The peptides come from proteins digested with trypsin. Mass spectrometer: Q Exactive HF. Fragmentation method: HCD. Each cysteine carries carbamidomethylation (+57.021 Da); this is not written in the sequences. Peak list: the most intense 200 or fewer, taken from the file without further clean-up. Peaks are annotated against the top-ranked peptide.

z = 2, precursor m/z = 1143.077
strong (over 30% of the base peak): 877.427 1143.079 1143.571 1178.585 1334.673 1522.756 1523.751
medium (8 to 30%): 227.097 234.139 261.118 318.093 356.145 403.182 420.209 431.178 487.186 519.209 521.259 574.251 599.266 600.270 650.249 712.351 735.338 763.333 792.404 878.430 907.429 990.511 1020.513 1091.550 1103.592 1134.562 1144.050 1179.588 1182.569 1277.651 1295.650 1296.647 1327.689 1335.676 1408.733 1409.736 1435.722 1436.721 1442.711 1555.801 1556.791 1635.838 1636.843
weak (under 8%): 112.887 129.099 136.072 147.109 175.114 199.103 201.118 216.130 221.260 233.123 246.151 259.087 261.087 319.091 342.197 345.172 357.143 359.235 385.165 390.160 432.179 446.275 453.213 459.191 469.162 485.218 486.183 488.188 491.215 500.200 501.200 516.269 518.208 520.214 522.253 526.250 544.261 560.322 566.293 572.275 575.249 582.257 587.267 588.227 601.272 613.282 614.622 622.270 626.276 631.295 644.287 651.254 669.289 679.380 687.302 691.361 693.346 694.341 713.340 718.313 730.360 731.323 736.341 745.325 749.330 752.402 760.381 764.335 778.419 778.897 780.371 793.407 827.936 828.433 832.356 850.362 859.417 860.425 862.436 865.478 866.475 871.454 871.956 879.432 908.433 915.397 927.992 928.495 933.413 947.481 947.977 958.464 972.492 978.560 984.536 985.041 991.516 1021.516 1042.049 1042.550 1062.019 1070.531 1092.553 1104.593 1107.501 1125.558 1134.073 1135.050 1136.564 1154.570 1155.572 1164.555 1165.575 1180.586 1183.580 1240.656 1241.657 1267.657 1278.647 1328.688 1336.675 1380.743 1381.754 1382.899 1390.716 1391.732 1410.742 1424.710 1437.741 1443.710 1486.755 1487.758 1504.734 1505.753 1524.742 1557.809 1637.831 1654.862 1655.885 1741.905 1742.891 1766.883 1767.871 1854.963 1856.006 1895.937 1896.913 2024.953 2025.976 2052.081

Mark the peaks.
[(420.209, "y4"), (521.259, "y5 +T"), (693.346, "y7 +AT"), (780.371, "y8 +S"), (877.427, "y9 +P"), (990.511, "y10 +I"), (1103.592, "y11 +L"), (1240.656, "y12 +H"), (1327.689, "y13 +S"), (1442.711, "y14 +D"), (1555.801, "y15 +L"), (1654.862, "y16 +V"), (827.936, "y16^2"), (1741.905, "y17 +S"), (871.454, "y17^2"), (1854.963, "y18 +L"), (927.992, "y18^2"), (984.536, "y19^2 +I"), (1042.049, "y20^2 +D"), (318.093, "b3 +SDD"), (431.178, "b4 +I"), (544.261, "b5 +L"), (631.295, "b6 +S"), (730.360, "b7 +V"), (958.464, "b9 +LD"), (1182.569, "b11 +SH"), (1295.650, "b12 +L"), (1408.733, "b13 +I"), (403.182, "y4-17"), (859.417, "y9-18"), (972.492, "y10-18"), (1424.710, "y14-18"), (713.340, "y14-17^2"), (526.250, "b5-18"), (613.282, "b6-18"), (712.351, "b7-18"), (1164.555, "b11-18"), (1277.651, "b12-18"), (1390.716, "b13-18"), (516.269, "a5"), (1154.570, "a11"), (1267.657, "a12"), (1380.743, "a13"), (1134.073, "precursor-18^2"), (1143.079, "precursor^2"), (453.213, "internal LDSH"), (432.179, "b4 M+1"), (828.433, "y16^2 M+1"), (860.425, "y9-18 M+1"), (871.956, "y17^2 M+1"), (878.430, "y9 M+1"), (879.432, "y9 M+2"), (928.495, "y18^2 M+1"), (985.041, "y19^2 M+1"), (991.516, "y10 M+1"), (1042.550, "y20^2 M+1"), (1104.593, "y11 M+1"), (1143.571, "precursor^2 M+1"), (1155.572, "a11 M+1"), (1183.580, "b11 M+1"), (1241.657, "y12 M+1"), (1278.647, "b12-18 M+1"), (1296.647, "b12 M+1"), (1328.688, "y13 M+1"), (1381.754, "a13 M+1"), (1409.736, "b13 M+1"), (1410.742, "b13 M+2"), (1443.710, "y14 M+1"), (1556.791, "y15 M+1")]

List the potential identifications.
SDDILSVLDSHLIPSATTGESK [99%]

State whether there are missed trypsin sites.
No, none.

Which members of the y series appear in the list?
y4, y5, y7, y8, y9, y10, y11, y12, y13, y14, y15, y16, y17, y18, y19 and y20.